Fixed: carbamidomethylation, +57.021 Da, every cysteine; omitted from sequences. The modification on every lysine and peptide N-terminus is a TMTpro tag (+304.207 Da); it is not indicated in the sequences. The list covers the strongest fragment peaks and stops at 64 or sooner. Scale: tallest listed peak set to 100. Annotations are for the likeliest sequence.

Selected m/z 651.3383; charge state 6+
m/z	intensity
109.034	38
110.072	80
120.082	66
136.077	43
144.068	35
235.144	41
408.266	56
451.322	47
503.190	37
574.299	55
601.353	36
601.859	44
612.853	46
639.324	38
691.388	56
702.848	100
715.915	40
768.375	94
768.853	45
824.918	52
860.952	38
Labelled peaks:
y4 2+ 408.27
y8 2+ 601.35
y10 2+ 715.92
b8 2+ 574.30
b10 2+ 702.85
b11 2+ 768.38
b12 2+ 824.92
immonium H 110.07
immonium F 120.08
immonium Y 136.08
y8 2+ isotope 601.86
Sequences that fit:
1) AYAANSHQEQMLAQYVESFTQGSIEAHKR (90%)
Modified residues: only the fixed ones; Elemental formula: C158[13C]14H266N44[15N]4O53S; Mass error: +5.0 ppm; Intensity explained: 61%; Bond coverage: 7 of 28; Neutral mass: 3901.986 Da

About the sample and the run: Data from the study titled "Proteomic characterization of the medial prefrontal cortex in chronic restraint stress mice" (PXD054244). Species of origin: Mus musculus. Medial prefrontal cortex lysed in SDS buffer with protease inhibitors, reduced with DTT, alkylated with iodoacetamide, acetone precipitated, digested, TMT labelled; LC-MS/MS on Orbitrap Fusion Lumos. Recorded for this sample: material: medial prefrontal cortex. Proteolytic enzyme: trypsin. Analysis was carried out on Orbitrap Fusion Lumos.